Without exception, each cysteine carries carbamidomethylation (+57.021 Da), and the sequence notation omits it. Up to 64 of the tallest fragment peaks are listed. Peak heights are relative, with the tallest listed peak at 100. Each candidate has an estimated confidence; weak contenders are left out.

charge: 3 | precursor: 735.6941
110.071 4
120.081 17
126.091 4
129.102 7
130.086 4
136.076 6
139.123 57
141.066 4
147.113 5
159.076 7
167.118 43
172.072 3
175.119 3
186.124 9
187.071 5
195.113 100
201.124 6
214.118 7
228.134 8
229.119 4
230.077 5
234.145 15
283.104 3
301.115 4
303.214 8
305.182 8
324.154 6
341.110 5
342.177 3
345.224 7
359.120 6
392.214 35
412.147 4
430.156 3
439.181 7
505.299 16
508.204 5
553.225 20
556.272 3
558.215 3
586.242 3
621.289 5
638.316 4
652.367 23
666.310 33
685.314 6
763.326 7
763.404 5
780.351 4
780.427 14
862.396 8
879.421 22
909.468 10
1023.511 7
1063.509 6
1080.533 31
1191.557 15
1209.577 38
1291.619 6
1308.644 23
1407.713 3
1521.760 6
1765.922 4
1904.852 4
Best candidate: ADAAPDEKVLDSGFREIEN(+0.98)K [0.85]; another sequence or form [0.15]
Modified residues: deamidation on N19; Molecular formula: C94H149N25O36; Backbone bonds with an ion: 5 of 19; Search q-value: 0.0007; Organism: Homo sapiens; Observed mass: 2204.060 Da
Identified fragments: 1080.533 y9+ | 1308.644 y11+ | 879.421 b9-H2O+ | 120.081 imm. F | 129.102 y1-H2O+ | 159.076 a2+ | 1063.509 y9-NH3+ | 1291.619 y11-NH3+ | 187.071 b2+ | 147.113 y1+ | 780.351 b8-H2O+ | 130.086 y1-NH3+ | 1407.713 y12+

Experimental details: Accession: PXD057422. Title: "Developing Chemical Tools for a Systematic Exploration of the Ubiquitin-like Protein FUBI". Species sampled: Homo sapiens. Recorded for this sample: strain: HEK293T; material: cell lysate pulldown; extract: neutravidin affinity pulldown. Digested with trypsin. Which instrument? Orbitrap Exploris 480. Peaks come from MaxQuant's processed lists, in which most multiply charged fragments are given as 1+.